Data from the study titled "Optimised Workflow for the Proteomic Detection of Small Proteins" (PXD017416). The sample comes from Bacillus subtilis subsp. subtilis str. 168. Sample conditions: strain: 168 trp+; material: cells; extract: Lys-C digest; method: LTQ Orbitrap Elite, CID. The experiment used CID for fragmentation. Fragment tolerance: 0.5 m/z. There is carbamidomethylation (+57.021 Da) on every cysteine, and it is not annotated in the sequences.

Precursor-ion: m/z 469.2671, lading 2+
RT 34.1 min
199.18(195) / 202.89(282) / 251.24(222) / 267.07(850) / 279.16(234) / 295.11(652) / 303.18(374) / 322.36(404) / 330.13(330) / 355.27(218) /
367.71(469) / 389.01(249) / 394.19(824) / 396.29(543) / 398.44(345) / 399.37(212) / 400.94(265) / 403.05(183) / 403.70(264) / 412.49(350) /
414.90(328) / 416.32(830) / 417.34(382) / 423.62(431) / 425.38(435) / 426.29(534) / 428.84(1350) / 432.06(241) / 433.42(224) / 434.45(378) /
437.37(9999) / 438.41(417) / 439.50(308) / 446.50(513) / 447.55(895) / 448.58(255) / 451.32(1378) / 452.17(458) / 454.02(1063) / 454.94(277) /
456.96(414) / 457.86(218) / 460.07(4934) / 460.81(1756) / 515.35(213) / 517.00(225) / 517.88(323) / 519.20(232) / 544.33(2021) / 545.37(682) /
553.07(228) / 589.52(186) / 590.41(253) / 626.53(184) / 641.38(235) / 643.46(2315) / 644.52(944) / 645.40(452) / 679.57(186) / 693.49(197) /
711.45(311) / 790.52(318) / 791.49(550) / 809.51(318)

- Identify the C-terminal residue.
  Lysine, symbol K.

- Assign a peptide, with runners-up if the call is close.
  M[+15.9949]FVQLRK 0.99

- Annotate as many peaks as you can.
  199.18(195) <n/a> / 202.89(282) <n/a> / 251.24(222) <n/a> / 267.07(850) <a2> / 279.16(234) <n/a> / 295.11(652) <b2> / 303.18(374) <y2> / 322.36(404) <n/a> / 330.13(330) <n/a> / 355.27(218) <n/a> /
367.71(469) <n/a> / 389.01(249) <n/a> / 394.19(824) <b3> / 396.29(543) <n/a> / 398.44(345) <n/a> / 399.37(212) <n/a> / 400.94(265) <n/a> / 403.05(183) <n/a> / 403.70(264) <n/a> / 412.49(350) <n/a> /
414.90(328) <n/a> / 416.32(830) <y3> / 417.34(382) <n/a> / 423.62(431) <n/a> / 425.38(435) <n/a> / 426.29(534) <n/a> / 428.84(1350) <n/a> / 432.06(241) <n/a> / 433.42(224) <n/a> / 434.45(378) <n/a> /
437.37(9999) <n/a> / 438.41(417) <n/a> / 439.50(308) <n/a> / 446.50(513) <n/a> / 447.55(895) <n/a> / 448.58(255) <n/a> / 451.32(1378) <n/a> / 452.17(458) <n/a> / 454.02(1063) <n/a> / 454.94(277) <n/a> /
456.96(414) <n/a> / 457.86(218) <n/a> / 460.07(4934) <prec-H2O^2+> / 460.81(1756) <n/a> / 515.35(213) <n/a> / 517.00(225) <n/a> / 517.88(323) <n/a> / 519.20(232) <n/a> / 544.33(2021) <y4> / 545.37(682) <y4 isotope> /
553.07(228) <n/a> / 589.52(186) <n/a> / 590.41(253) <n/a> / 626.53(184) <n/a> / 641.38(235) <n/a> / 643.46(2315) <y5> / 644.52(944) <y5 isotope> / 645.40(452) <n/a> / 679.57(186) <n/a> / 693.49(197) <n/a> /
711.45(311) <n/a> / 790.52(318) <y6> / 791.49(550) <b6> / 809.51(318) <n/a>

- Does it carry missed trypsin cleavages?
  Total missed: 1 (after R6).